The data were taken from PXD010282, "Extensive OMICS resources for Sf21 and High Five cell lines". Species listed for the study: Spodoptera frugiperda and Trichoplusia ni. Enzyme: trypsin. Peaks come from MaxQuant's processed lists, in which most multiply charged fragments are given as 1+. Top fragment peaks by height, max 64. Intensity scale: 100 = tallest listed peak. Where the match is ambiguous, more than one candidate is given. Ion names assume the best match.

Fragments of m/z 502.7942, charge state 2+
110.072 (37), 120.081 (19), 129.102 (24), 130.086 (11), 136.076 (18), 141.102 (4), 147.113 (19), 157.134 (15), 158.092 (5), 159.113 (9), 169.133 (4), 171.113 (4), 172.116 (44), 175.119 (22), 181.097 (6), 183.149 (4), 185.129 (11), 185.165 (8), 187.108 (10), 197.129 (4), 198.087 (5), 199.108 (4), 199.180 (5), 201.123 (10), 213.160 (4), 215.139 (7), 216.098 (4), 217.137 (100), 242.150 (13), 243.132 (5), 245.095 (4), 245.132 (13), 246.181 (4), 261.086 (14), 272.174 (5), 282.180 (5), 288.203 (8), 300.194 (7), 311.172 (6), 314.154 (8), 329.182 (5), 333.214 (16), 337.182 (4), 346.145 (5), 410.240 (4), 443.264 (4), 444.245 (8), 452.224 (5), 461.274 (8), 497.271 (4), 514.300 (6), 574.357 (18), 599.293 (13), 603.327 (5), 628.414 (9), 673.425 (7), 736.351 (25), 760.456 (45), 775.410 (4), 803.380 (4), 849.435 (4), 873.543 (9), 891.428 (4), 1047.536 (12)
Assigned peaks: 147.113 [y1 +K], 246.181 [y2 +V], 333.214 [y3 +S], 461.274 [y4 +Q], 574.357 [y5 +L], 673.425 [y6 +V], 760.456 [y7 +S], 873.543 [y8 +L], 245.132 [b2 +ML], 129.102 [y1-H2O], 130.086 [y1-NH3], 443.264 [y4-H2O], 444.245 [y4-NH3], 314.154 [b3-H2O], 217.137 [a2], 282.180 [internal-LSV-H2O], 300.194 [internal-LSV], 311.172 [internal-LQS-H2O], 329.182 [internal-LQS]
Sequence: MLSVLQSVK
Estimated confidence: very high, 99%
Other contenders: none in contention
Molecular formula: C44H81N11O13S; Theoretical neutral mass: 1003.5736 Da; Precursor mass error: +0.2 ppm; Matched intensity: 43%; Bonds covered: 8 of 8; Protein match: U3 small nucleolar RNA-associated protein 6 homolog (LOC118272515, A0A9R0D950); Protein positions: 400-408; Residues whose order the peaks leave open: none